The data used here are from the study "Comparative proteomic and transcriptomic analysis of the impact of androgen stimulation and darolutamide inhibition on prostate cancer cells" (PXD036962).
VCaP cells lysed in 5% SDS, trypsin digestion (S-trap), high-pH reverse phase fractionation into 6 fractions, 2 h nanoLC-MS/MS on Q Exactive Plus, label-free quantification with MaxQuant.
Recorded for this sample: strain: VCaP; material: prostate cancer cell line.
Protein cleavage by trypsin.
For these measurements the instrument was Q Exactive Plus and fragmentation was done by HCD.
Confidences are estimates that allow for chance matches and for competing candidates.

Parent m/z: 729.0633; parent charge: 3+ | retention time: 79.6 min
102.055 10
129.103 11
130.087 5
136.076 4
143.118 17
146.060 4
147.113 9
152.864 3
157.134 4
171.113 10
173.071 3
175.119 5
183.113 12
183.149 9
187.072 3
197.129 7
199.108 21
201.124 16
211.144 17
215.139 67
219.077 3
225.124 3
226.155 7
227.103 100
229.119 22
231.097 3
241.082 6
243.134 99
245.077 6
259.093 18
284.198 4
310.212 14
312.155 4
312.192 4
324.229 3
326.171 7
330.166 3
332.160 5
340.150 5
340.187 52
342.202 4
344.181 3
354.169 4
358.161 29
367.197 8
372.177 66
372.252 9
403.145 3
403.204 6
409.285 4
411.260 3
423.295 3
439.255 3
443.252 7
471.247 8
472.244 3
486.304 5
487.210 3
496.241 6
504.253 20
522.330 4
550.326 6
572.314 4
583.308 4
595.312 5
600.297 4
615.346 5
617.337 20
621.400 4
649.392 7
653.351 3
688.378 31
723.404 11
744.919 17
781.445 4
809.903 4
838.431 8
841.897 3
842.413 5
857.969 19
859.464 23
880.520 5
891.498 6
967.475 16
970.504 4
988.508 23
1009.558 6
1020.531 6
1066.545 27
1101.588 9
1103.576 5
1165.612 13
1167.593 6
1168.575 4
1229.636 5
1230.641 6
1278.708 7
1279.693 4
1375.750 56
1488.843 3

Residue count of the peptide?
It has 19 residues.

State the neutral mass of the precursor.
Take the m/z, subtract 1.00728, multiply what remains by 3, and you get 2184.168 Da.

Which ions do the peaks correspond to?
102.055 immonium E
129.103 y1-H2O
130.087 y1-NH3
136.076 immonium Y
147.113 y1
183.149 LP-CO internal
187.072 EG internal
197.129 VP internal
199.108 PE-CO internal
211.144 LP internal
215.139 a2
225.124 b2-H2O
227.103 PE internal
231.097 EE-CO internal
241.082 EE-H2O internal
243.134 b2
245.077 ED internal
259.093 EE internal
310.212 PLV internal
324.229 LPL internal
326.171 EVP internal
340.187 PEL internal
344.181 a3
354.169 b3-H2O
367.197 y3
372.177 b3
409.285 PLVV internal
423.295 LPLV internal
439.255 VPEL internal
443.252 a4
471.247 b4
472.244 VEDK internal
496.241 y4
550.326 PELPL internal
583.308 y10^2+
595.312 y5
649.392 PELPLV internal
653.351 PLVVED internal
688.378 y12^2+
723.404 y6
744.919 y13^2+
838.431 y7
857.969 y15^2+
967.475 y8
1066.545 y9
1165.612 y10
1375.750 y12
1488.843 y13

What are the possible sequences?
IEEVPELPLVVEDKVEGYK
P(correct): 0.99
Another precursor seems to contribute: LDELEELLTNNR/2 at m/z 729.88, with y1 175.119, b2 229.119, b3 358.161, y3 403.204, y4 504.253, y5 617.337, b7 842.413, y7 859.464, y8 988.508, y9 1101.588, y10 1230.641